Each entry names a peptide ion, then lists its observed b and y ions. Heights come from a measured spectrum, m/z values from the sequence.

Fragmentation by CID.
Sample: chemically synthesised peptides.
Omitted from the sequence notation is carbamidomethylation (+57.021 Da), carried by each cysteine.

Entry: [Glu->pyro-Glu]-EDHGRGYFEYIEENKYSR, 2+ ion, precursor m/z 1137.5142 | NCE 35
1. mz=425.214 | intensity=1 | assignment=y(3)
2. mz=553.309 | intensity=2 | assignment=y(4)
3. mz=577.248 | intensity=2 | assignment=b(5)
4. mz=667.352 | intensity=10 | assignment=y(5)
5. mz=796.395 | intensity=12 | assignment=y(6)
6. mz=797.333 | intensity=6 | assignment=b(7)
7. mz=925.437 | intensity=4 | assignment=y(7)
8. mz=927.444 | intensity=4 | assignment=y(14)++
9. mz=944.401 | intensity=2 | assignment=b(8)
10. mz=955.955 | intensity=6 | assignment=y(15)++
11. mz=1006.942 | intensity=9 | assignment=b(16)++
12. mz=1024.485 | intensity=100 | assignment=y(16)++
13. mz=1038.521 | intensity=3 | assignment=y(8)
14. mz=1050.458 | intensity=1 | assignment=b(17)++
15. mz=1073.443 | intensity=11 | assignment=b(9)
16. mz=1201.585 | intensity=13 | assignment=y(9)
17. mz=1236.507 | intensity=2 | assignment=b(10)
18. mz=1330.627 | intensity=2 | assignment=y(10)
19. mz=1349.591 | intensity=3 | assignment=b(11)
20. mz=1477.696 | intensity=3 | assignment=y(11)
21. mz=1478.634 | intensity=9 | assignment=b(12)
22. mz=1607.676 | intensity=6 | assignment=b(13)
23. mz=1640.759 | intensity=1 | assignment=y(12)
24. mz=1697.781 | intensity=6 | assignment=y(13)
25. mz=1721.719 | intensity=1 | assignment=b(14)

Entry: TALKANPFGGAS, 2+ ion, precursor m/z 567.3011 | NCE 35
1. mz=173.092 | intensity=2 | assignment=b(2)
2. mz=286.176 | intensity=4 | assignment=b(3)
3. mz=291.130 | intensity=3 | assignment=y(4)
4. mz=414.271 | intensity=6 | assignment=b(4)
5. mz=422.240 | intensity=2 | assignment=b(8)++
6. mz=424.717 | intensity=1 | assignment=y(9)++
7. mz=438.198 | intensity=2 | assignment=y(5)
8. mz=450.751 | intensity=3 | assignment=b(9)++
9. mz=479.261 | intensity=29 | assignment=b(10)++
10. mz=481.259 | intensity=22 | assignment=y(10)++
11. mz=485.308 | intensity=10 | assignment=b(5)
12. mz=514.780 | intensity=100 | assignment=b(11)++
13. mz=516.777 | intensity=4 | assignment=y(11)++
14. mz=535.251 | intensity=39 | assignment=y(6)
15. mz=599.351 | intensity=36 | assignment=b(6)
16. mz=649.294 | intensity=10 | assignment=y(7)
17. mz=696.404 | intensity=3 | assignment=b(7)
18. mz=720.331 | intensity=8 | assignment=y(8)
19. mz=843.472 | intensity=13 | assignment=b(8)
20. mz=848.426 | intensity=11 | assignment=y(9)
21. mz=900.494 | intensity=11 | assignment=b(9)
22. mz=957.515 | intensity=7 | assignment=b(10)
23. mz=961.510 | intensity=15 | assignment=y(10)

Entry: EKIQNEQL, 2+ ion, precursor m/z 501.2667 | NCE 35
1. mz=258.145 | intensity=8 | assignment=b(2)
2. mz=260.160 | intensity=20 | assignment=y(2)
3. mz=371.229 | intensity=14 | assignment=b(3)
4. mz=371.690 | intensity=100 | assignment=b(6)++
5. mz=389.203 | intensity=13 | assignment=y(3)
6. mz=435.719 | intensity=41 | assignment=b(7)++
7. mz=436.745 | intensity=8 | assignment=y(7)++
8. mz=613.330 | intensity=8 | assignment=b(5)
9. mz=631.305 | intensity=13 | assignment=y(5)
10. mz=742.373 | intensity=36 | assignment=b(6)
11. mz=744.389 | intensity=46 | assignment=y(6)
12. mz=870.432 | intensity=17 | assignment=b(7)
13. mz=872.484 | intensity=2 | assignment=y(7)

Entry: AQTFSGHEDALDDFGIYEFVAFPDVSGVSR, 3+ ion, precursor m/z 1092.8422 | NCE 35
1. mz=418.241 | intensity=3 | assignment=y(4)
2. mz=429.691 | intensity=4 | assignment=b(8)++
3. mz=487.204 | intensity=2 | assignment=b(9)++
4. mz=505.273 | intensity=7 | assignment=y(5)
5. mz=517.767 | intensity=2 | assignment=y(10)++
6. mz=567.301 | intensity=1 | assignment=y(11)++
7. mz=579.265 | intensity=2 | assignment=b(11)++
8. mz=592.273 | intensity=2 | assignment=b(6)
9. mz=604.341 | intensity=11 | assignment=y(6)
10. mz=636.778 | intensity=2 | assignment=b(12)++
11. mz=640.835 | intensity=1 | assignment=y(12)++
12. mz=705.357 | intensity=4 | assignment=y(13)++
13. mz=719.368 | intensity=5 | assignment=y(7)
14. mz=729.331 | intensity=2 | assignment=b(7)
15. mz=786.888 | intensity=3 | assignment=y(14)++
16. mz=816.421 | intensity=87 | assignment=y(8)
17. mz=843.430 | intensity=6 | assignment=y(15)++
18. mz=852.879 | intensity=11 | assignment=b(16)++
19. mz=858.374 | intensity=2 | assignment=b(8)
20. mz=871.941 | intensity=4 | assignment=y(16)++
21. mz=934.410 | intensity=6 | assignment=b(17)++
22. mz=945.475 | intensity=10 | assignment=y(17)++
23. mz=963.489 | intensity=79 | assignment=y(9)
24. mz=973.401 | intensity=11 | assignment=b(9)
25. mz=998.932 | intensity=16 | assignment=b(18)++
26. mz=1002.989 | intensity=15 | assignment=y(18)++
27. mz=1034.526 | intensity=55 | assignment=y(10)
28. mz=1044.438 | intensity=6 | assignment=b(10)
29. mz=1060.502 | intensity=27 | assignment=y(19)++
30. mz=1072.466 | intensity=31 | assignment=b(19)++
31. mz=1122.000 | intensity=32 | assignment=b(20)++
32. mz=1133.595 | intensity=16 | assignment=y(11)
33. mz=1152.563 | intensity=4 | assignment=y(21)++
34. mz=1157.522 | intensity=77 | assignment=b(11)
35. mz=1210.076 | intensity=4 | assignment=y(22)++
36. mz=1231.053 | intensity=100 | assignment=b(22)++
37. mz=1272.549 | intensity=9 | assignment=b(12)
38. mz=1274.598 | intensity=5 | assignment=y(23)++
39. mz=1279.579 | intensity=5 | assignment=b(23)++
40. mz=1280.663 | intensity=14 | assignment=y(12)
41. mz=1337.093 | intensity=4 | assignment=b(24)++
42. mz=1343.127 | intensity=6 | assignment=y(24)++
43. mz=1371.638 | intensity=6 | assignment=y(25)++
44. mz=1386.627 | intensity=18 | assignment=b(25)++
45. mz=1387.576 | intensity=7 | assignment=b(13)
46. mz=1409.706 | intensity=7 | assignment=y(13)
47. mz=1415.154 | intensity=3 | assignment=y(26)++
48. mz=1430.143 | intensity=10 | assignment=b(26)++
49. mz=1458.654 | intensity=4 | assignment=b(27)++
50. mz=1488.688 | intensity=7 | assignment=y(27)++
51. mz=1508.188 | intensity=26 | assignment=b(28)++
52. mz=1534.645 | intensity=4 | assignment=b(14)
53. mz=1539.212 | intensity=3 | assignment=y(28)++
54. mz=1551.704 | intensity=4 | assignment=b(29)++
55. mz=1572.769 | intensity=7 | assignment=y(14)
56. mz=1591.666 | intensity=5 | assignment=b(15)
57. mz=1603.241 | intensity=1 | assignment=y(29)++
58. mz=1685.853 | intensity=2 | assignment=y(15)
59. mz=1704.750 | intensity=6 | assignment=b(16)
60. mz=1867.813 | intensity=2 | assignment=b(17)
61. mz=1889.943 | intensity=1 | assignment=y(17)

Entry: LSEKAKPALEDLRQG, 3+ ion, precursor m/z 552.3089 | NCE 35
1. mz=201.123 | intensity=10 | assignment=b(2)
2. mz=204.098 | intensity=4 | assignment=y(2)
3. mz=294.659 | intensity=4 | assignment=y(5)++
4. mz=329.200 | intensity=4 | assignment=b(6)++
5. mz=330.166 | intensity=4 | assignment=b(3)
6. mz=359.180 | intensity=2 | assignment=y(6)++
7. mz=360.199 | intensity=10 | assignment=y(3)
8. mz=377.727 | intensity=2 | assignment=b(7)++
9. mz=413.245 | intensity=10 | assignment=b(8)++
10. mz=451.241 | intensity=6 | assignment=y(8)++
11. mz=458.261 | intensity=21 | assignment=b(4)
12. mz=469.787 | intensity=12 | assignment=b(9)++
13. mz=473.283 | intensity=100 | assignment=y(4)
14. mz=499.767 | intensity=35 | assignment=y(9)++
15. mz=529.298 | intensity=25 | assignment=b(5)
16. mz=534.308 | intensity=52 | assignment=b(10)++
17. mz=563.814 | intensity=6 | assignment=y(10)++
18. mz=588.310 | intensity=50 | assignment=y(5)
19. mz=591.822 | intensity=67 | assignment=b(11)++
20. mz=599.333 | intensity=27 | assignment=y(11)++
21. mz=648.364 | intensity=10 | assignment=b(12)++
22. mz=657.393 | intensity=15 | assignment=b(6)
23. mz=663.380 | intensity=40 | assignment=y(12)++
24. mz=717.353 | intensity=56 | assignment=y(6)
25. mz=726.414 | intensity=19 | assignment=b(13)++
26. mz=727.902 | intensity=67 | assignment=y(13)++
27. mz=754.446 | intensity=13 | assignment=b(7)
28. mz=771.418 | intensity=44 | assignment=y(14)++
29. mz=790.444 | intensity=13 | assignment=b(14)++
30. mz=825.483 | intensity=17 | assignment=b(8)
31. mz=830.437 | intensity=23 | assignment=y(7)
32. mz=901.474 | intensity=10 | assignment=y(8)
33. mz=938.567 | intensity=2 | assignment=b(9)
34. mz=998.527 | intensity=27 | assignment=y(9)

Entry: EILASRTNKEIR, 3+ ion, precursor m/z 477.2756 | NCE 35
1. mz=175.119 | intensity=1 | assignment=y(1)
2. mz=243.134 | intensity=16 | assignment=b(2)
3. mz=288.203 | intensity=8 | assignment=y(2)
4. mz=356.218 | intensity=2 | assignment=b(3)
5. mz=417.246 | intensity=2 | assignment=y(3)
6. mz=458.770 | intensity=1 | assignment=y(7)++
7. mz=502.286 | intensity=11 | assignment=y(8)++
8. mz=537.804 | intensity=21 | assignment=y(9)++
9. mz=571.812 | intensity=9 | assignment=b(10)++
10. mz=594.346 | intensity=100 | assignment=y(10)++
11. mz=628.354 | intensity=1 | assignment=b(11)++
12. mz=650.888 | intensity=2 | assignment=y(11)++
13. mz=659.383 | intensity=40 | assignment=y(5)